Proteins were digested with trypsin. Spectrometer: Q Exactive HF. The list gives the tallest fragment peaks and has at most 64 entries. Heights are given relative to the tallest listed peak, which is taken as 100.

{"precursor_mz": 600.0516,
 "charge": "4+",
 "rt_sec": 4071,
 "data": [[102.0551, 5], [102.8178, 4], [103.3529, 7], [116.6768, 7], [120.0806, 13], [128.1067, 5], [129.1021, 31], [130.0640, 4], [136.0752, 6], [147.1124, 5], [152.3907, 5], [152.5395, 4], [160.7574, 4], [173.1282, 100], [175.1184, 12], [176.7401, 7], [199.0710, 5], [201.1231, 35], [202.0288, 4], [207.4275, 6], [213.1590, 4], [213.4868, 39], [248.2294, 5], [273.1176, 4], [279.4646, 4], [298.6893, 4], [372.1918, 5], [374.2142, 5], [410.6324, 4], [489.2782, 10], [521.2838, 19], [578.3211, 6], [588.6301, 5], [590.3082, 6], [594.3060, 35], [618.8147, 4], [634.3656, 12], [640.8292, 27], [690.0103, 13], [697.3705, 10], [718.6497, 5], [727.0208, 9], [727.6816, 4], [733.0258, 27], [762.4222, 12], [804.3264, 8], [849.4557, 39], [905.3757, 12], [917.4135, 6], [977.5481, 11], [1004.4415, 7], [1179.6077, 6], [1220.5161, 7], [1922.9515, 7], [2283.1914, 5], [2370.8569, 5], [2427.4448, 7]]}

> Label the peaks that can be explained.
173.1282 -> a2, 849.4557 -> y7, 201.1231 -> b2, 640.8292 -> y11 2+, 733.0258 -> y19 3+, 521.2838 -> y4, 690.0103 -> y18 3+, 120.0806 -> immonium F, 175.1184 -> y1, 634.3656 -> y5, 762.4222 -> y6, 905.3757 -> b8, 977.5481 -> y8, 489.2782 -> y8 2+, 697.3705 -> y12 2+, 1004.4415 -> b9, 1179.6077 -> y10, 590.3082 -> y10 2+, 102.0551 -> immonium E, 374.2142 -> y3, 213.1590 -> VL internal

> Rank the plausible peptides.
SLESGRC(cam)DVLTSDKSQLFAQR
ID confidence: near certain
Runners-up: n/a

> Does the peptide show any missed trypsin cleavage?
Total missed: 2 (after R6 and K14).

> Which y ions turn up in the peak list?
y1, y3, y4, y5, y6, y7, y8, y10, y11, y12, y18 and y19.

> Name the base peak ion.
What appears at m/z 173.1282 is a2, namely the first 2 residues (SL), charge 1+, minus CO.